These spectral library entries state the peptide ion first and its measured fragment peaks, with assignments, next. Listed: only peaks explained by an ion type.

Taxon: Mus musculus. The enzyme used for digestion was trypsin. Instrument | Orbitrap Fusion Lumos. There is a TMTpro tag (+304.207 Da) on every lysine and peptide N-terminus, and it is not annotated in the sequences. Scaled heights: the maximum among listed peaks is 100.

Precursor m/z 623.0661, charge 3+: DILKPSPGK
789.479 100 [y5] / 605.394 90 [y3] /
1078.711 57 [b4] / 420.242 49 [b1] /
305.214 41 [tag ion] / 451.320 41 [y1] /
533.325 31 [b2] / 646.410 27 [b3] /
692.427 15 [y4] / 508.342 14 [y2] /
1262.794 13 [b6] / 1050.715 10 [a4] /
303.201 9 [y3++] / 618.410 9 [a3] /
505.331 9 [a2] / 1221.782 7 [y6]
Conf.: almost certain, 99%